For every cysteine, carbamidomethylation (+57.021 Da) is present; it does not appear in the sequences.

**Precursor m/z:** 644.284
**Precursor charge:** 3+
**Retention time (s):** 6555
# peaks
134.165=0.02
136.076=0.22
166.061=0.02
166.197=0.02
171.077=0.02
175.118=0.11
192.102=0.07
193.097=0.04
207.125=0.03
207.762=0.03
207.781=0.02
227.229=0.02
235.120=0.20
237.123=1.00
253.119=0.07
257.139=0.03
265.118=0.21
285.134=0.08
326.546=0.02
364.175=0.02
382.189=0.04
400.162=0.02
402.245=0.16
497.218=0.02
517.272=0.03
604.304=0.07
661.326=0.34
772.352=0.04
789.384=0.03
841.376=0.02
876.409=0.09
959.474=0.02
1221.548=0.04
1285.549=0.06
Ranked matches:
* TYFPHFDM(+15.99)SQGSDQVR (99%)
Modifications: oxidation on M8
Molecular formula: C84H119N23O28S
Matched intensity: 87%
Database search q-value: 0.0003
Source protein: Hemoglobin alpha, subunit D (HBAD, A0A674HCY7)
Protein's organism: Taeniopygia guttata
Measured neutral mass: 1929.830 Da
Fragment matches:
imm(Y) 136.076
y1 175.118
int PH-CO 207.125
int PH 235.120
a2 237.123
int HF-CO 257.139
b2 265.118
int HF 285.134
int FPH 382.189
int HFD 400.162
y3 402.245
y4 517.272
y5 604.304
y6 661.326
y7-NH3 772.352
y7 789.384
y8 876.409
y11-CH4SO 1221.548
y11 1285.549

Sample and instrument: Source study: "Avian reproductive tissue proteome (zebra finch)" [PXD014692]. Sample from Taeniopygia guttata. Experimental condition: run type: fraction series; extract: RIPA buffer protein extract, SDS-PAGE in-gel tryptic digest. Cleavage enzyme: trypsin. Run on Q Exactive, fragmented with HCD.